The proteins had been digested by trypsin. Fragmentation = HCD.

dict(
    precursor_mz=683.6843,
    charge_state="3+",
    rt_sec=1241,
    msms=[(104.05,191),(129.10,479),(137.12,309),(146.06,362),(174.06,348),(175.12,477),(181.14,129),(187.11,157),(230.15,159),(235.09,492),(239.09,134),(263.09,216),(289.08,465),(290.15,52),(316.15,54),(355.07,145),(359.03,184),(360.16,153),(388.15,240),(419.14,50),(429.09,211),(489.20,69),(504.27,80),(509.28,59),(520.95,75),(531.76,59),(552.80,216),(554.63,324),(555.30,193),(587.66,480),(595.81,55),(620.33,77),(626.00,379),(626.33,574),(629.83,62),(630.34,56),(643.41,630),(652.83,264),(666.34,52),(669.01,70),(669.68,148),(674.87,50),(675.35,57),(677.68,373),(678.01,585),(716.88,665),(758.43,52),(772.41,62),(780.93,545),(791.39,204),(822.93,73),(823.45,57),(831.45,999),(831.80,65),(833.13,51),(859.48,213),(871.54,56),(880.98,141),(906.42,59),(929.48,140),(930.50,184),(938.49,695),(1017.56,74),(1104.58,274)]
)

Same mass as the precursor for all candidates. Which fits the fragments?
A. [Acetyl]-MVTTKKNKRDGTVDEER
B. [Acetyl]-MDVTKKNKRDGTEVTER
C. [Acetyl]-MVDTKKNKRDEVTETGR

(B)

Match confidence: 99%
Fragment assignments: [(104.05, "imm. M"), (146.06, "a1+"), (174.06, "b1+"), (175.12, "y1+"), (230.15, "internal TK"), (289.08, "b2+"), (316.15, "internal DVT"), (360.16, "a3+"), (388.15, "b3+"), (489.20, "b4+"), (504.27, "y4+"), (531.76, "y9++"), (554.63, "y14+++"), (587.66, "y15+++"), (595.81, "y10++"), (626.00, "y16+++"), (626.33, "y16+++ M+1"), (629.83, "b10++"), (652.83, "y11++"), (677.68, "precursor-H2O+++"), (678.01, "precursor-NH3+++"), (716.88, "y12++"), (772.41, "y13-NH3++"), (780.93, "y13++"), (791.39, "y7+"), (822.93, "b14++"), (831.45, "y14++"), (880.98, "y15++"), (906.42, "y8+"), (929.48, "y16-H2O++"), (938.49, "y16++")]